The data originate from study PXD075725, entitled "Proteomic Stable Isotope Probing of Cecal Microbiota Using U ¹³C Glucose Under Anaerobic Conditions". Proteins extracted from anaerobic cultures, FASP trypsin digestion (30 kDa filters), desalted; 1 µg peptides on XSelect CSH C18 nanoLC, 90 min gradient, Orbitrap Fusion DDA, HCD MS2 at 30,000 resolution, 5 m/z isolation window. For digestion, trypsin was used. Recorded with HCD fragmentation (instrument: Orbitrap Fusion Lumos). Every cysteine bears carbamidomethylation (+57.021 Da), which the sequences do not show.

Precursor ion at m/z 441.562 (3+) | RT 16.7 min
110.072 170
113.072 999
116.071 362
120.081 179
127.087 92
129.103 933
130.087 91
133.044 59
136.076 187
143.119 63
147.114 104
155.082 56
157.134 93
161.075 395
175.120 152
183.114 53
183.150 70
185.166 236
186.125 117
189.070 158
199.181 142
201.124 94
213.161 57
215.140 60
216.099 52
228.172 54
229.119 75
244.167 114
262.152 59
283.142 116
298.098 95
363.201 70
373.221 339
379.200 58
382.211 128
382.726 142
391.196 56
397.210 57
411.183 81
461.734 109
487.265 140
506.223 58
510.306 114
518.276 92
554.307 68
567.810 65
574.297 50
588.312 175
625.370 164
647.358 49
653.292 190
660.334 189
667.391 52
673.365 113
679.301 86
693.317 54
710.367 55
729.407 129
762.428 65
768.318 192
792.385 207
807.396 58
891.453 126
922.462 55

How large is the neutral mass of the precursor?
A neutral mass of 1321.664 Da follows from (m/z − 1.00728) × 3.

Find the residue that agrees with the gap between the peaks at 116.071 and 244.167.
The separation is 128.096, consistent with lysine (K) at residue mass 128.095.

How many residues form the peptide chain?
The peptide has 12 residues.

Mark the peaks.
116.071 y1 +P; 244.167 y2 +K; 625.370 y6; 762.428 y7 +H; 922.462 y8 +C; 461.734 y8^2+; 518.276 y9^2+ +I; 567.810 y10^2+ +V; 189.070 b2 +GM; 161.075 a2; 110.072 H immonium; 133.044 C(cam) immonium

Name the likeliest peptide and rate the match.
GMVICHPGQVKP
Conf.: very high, 99%

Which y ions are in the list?
y1, y2, y6, y7, y8, y9 and y10.